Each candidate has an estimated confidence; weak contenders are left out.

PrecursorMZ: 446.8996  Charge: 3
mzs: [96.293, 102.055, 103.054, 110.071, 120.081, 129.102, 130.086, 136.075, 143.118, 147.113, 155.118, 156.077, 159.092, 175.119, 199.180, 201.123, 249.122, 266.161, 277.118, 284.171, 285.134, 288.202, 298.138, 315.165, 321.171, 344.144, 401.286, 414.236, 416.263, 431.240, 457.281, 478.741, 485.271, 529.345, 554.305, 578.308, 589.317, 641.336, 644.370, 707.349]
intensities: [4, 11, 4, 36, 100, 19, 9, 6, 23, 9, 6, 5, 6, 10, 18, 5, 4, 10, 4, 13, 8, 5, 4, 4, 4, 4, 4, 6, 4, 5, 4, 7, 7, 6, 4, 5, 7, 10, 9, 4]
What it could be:
1) KADVAFEFFHK (99%)
Explained intensity: 63%
Protein match: Xylose isomerase (xylA, Q7A9X4)
Neutral mass: 1337.677 Da
Annotation: 102.055: imm(E) | 110.071: imm(H) | 120.081: imm(F) | 129.102: y1-H2O | 130.086: y1-NH3 | 147.113: y1 | 249.122: internal FE-CO | 266.161: y2-H2O | 277.118: internal FE | 284.171: y2 | 285.134: internal FH | 298.138: b3-NH3 | 315.165: b3 | 414.236: b4 | 431.240: y3 | 485.271: b5 | 578.308: y4 | 707.349: y5

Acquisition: The sample was obtained from Escherichia coli. Enzyme: trypsin. Run on Q Exactive, fragmented with HCD.